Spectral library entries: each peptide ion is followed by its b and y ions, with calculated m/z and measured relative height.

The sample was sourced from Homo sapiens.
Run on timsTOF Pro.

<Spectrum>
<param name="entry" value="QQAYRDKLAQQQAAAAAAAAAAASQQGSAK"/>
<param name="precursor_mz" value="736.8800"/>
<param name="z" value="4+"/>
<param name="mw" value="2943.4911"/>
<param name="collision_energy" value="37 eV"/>
<mass>490.262 647.326 705.353 708.365 765.395 776.390 800.913 836.432 847.427 871.943 871.950 890.448 907.469 918.464 942.987 1060.538</mass>
<abundance>491 500 474 413 362 370 672 698 396 792 723 999 672 534 637 456</abundance>
<annotation>"y5" "b5" "y7" "y17^2" "b13^2" "y8" "b14^2" "b15^2" "y9" "y20^2" "b16^2" "b7" "b17^2" "y10" "b18^2" "y12"</annotation>
</Spectrum>

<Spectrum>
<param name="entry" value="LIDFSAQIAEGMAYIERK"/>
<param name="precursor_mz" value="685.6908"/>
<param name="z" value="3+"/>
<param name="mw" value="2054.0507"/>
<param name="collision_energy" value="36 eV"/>
<mass>303.214 342.202 354.706 432.257 545.341 584.295 640.837 704.866 708.404 740.385 775.398 779.441 783.901 857.435 910.482 914.949 967.503 1096.546 1167.583 1280.667</mass>
<abundance>962 430 868 766 474 992 999 561 481 539 605 241 809 445 66 635 897 707 328 328</abundance>
<annotation>"y2" "b3" "y5^2" "y3" "y4" "y10^2" "y11^2" "y12^2" "y5" "y13^2" "b7" "y6" "y14^2" "y15^2" "y7" "y16^2" "y8" "y9" "y10" "y11"</annotation>
</Spectrum>

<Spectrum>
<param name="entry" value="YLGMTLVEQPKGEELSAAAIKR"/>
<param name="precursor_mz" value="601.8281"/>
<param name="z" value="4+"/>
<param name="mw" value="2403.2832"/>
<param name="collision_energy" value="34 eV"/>
<mass>277.155 358.724 416.298 629.409 716.441 813.944 829.525 863.478 920.020 958.568 1087.611 1144.632 1369.780</mass>
<abundance>468 999 400 137 440 268 480 445 108 331 303 337 57</abundance>
<annotation>"b2" "y7^2" "y3" "y6" "y7" "y15^2" "y8" "y16^2" "y17^2" "y9" "y10" "y11" "y13"</annotation>
</Spectrum>

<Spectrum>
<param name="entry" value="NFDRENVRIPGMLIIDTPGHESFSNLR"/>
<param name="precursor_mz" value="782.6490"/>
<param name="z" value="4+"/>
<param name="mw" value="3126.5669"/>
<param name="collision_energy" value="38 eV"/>
<mass>489.278 495.244 516.255 523.754 572.281 572.797 622.805 636.346 649.834 715.354 723.378 736.860 771.896 776.332 828.438 852.421 884.980 942.493 943.975 992.501 993.017 1041.544 1046.501 1049.043 1070.054 1143.554 1144.586</mass>
<abundance>365 477 696 707 618 421 567 432 505 415 404 556 567 382 584 999 517 600 494 488 903 707 460 421 539 320 236</abundance>
<annotation>"y4" "y8^2" "b8^2" "y9^2" "y10^2" "b9^2" "y11^2" "y5" "b11^2" "b12^2" "y6" "y13^2" "b13^2" "b6" "b14^2" "y7" "b15^2" "b16^2" "y17^2" "y18^2" "b17^2" "b18^2" "y9" "y19^2" "b19^2" "y10" "b9"</annotation>
</Spectrum>

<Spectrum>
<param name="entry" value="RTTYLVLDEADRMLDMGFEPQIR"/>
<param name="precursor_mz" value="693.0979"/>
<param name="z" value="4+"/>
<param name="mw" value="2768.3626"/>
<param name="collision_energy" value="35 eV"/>
<mass>288.203 367.713 416.262 513.314 522.267 635.351 642.357 717.373 734.420 746.874 782.893 789.425 804.387 839.435 839.906 846.447 847.504 896.949 904.427 961.940 962.469 962.531 977.487 990.979 1064.514 1068.017 1092.514</mass>
<abundance>305 451 219 995 175 999 711 207 211 276 512 426 589 585 264 154 89 398 325 593 406 102 378 739 353 536 410</abundance>
<annotation>"y2" "b6^2" "y3" "y4" "b4" "b5" "y5" "b12^2" "b6" "y12^2" "b13^2" "y6" "y13^2" "b14^2" "y14^2" "y7" "b7" "b15^2" "y15^2" "y16^2" "b16^2" "b8" "y8" "b17^2" "b18^2" "y18^2" "y9"</annotation>
</Spectrum>

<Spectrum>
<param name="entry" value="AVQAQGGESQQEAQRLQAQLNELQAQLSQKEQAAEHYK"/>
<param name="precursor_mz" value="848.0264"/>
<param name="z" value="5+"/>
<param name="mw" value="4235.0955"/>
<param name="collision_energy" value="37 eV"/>
<mass>299.171 370.208 498.267 552.278 555.289 718.352 741.353 815.913 828.385 879.942 905.446 936.484 940.964 1001.005 1058.027 1061.535 1103.548 1118.557 1178.598 1213.544 1284.582</mass>
<abundance>602 999 691 264 742 580 198 691 720 676 881 521 426 610 859 617 448 404 566 301 66</abundance>
<annotation>"b3" "b4" "b5" "y9^2" "b6" "y6" "b8" "y14^2" "b9" "y15^2" "b17^2" "y16^2" "b18^2" "y17^2" "y18^2" "b20^2" "y9" "b21^2" "y20^2" "b12" "b13"</annotation>
</Spectrum>

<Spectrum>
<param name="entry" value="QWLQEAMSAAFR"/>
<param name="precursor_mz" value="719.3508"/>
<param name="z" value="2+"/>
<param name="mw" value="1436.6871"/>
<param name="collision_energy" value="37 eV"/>
<mass>315.145 322.187 393.224 428.229 551.294 682.334 753.371 756.367 882.414 1010.472 1123.556 1309.636</mass>
<abundance>713 797 978 531 405 440 440 524 999 782 412 307</abundance>
<annotation>"b2" "y2" "y3" "b3" "y5" "y6" "y7" "b6" "y8" "y9" "y10" "y11"</annotation>
</Spectrum>

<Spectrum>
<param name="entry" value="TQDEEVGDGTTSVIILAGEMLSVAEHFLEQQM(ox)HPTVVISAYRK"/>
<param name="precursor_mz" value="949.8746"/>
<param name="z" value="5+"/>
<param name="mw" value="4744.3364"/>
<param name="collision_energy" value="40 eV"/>
<mass>603.226 624.346 702.294 773.414 1133.459 1319.560 1545.821</mass>
<abundance>599 609 438 999 780 219 657</abundance>
<annotation>"b5" "y5" "b6" "y13^2" "b11" "b13" "y13"</annotation>
</Spectrum>

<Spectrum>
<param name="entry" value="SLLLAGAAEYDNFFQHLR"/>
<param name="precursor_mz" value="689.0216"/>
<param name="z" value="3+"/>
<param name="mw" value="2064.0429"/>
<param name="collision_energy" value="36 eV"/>
<mass>314.207 425.262 427.292 498.329 538.767 553.320 620.299 684.820 700.389 720.339 784.368 819.887 847.457 961.500 1076.527 1239.591 1368.633</mass>
<abundance>776 519 541 419 999 307 441 458 279 486 519 558 363 324 737 357 340</abundance>
<annotation>"b3" "y3" "b4" "b5" "y8^2" "y4" "y9^2" "y10^2" "y5" "y11^2" "y13^2" "y14^2" "y6" "y7" "y8" "y9" "y10"</annotation>
</Spectrum>

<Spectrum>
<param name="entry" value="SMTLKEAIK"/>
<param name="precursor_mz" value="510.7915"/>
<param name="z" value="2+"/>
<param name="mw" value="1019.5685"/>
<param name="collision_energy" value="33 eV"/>
<mass>219.080 320.127 460.277 588.372 701.456 761.386 802.503 874.470 933.544</mass>
<abundance>101 999 954 954 438 741 550 775 696</abundance>
<annotation>"b2" "b3" "y4" "y5" "y6" "b7" "y7" "b8" "y8"</annotation>
</Spectrum>

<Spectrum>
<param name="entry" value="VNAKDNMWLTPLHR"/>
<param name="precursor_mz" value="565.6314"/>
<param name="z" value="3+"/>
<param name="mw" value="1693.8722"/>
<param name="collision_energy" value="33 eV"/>
<mass>312.178 425.262 522.315 528.278 623.362 642.321 736.446 760.888 773.361 922.526 959.440 1053.566 1072.524 1282.636</mass>
<abundance>901 785 303 259 910 820 999 571 660 482 508 80 80 598</abundance>
<annotation>"y2" "y3" "y4" "b5" "y5" "b6" "y6" "b13^2" "b7" "y7" "b8" "y8" "b9" "y10"</annotation>
</Spectrum>

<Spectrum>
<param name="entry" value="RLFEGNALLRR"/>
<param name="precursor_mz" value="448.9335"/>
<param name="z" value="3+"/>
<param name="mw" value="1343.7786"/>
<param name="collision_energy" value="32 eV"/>
<mass>270.192 400.248 417.261 444.304 464.770 538.304 546.303 557.388 594.846 603.325 717.368 788.405 799.490 901.489 928.532 1075.601</mass>
<abundance>603 581 439 306 422 422 491 211 896 999 211 39 267 276 250 323</abundance>
<annotation>"b2" "y7^2" "b3" "y3" "y8^2" "y9^2" "b4" "y4" "y10^2" "b5" "b6" "b7" "y7" "b8" "y8" "y9"</annotation>
</Spectrum>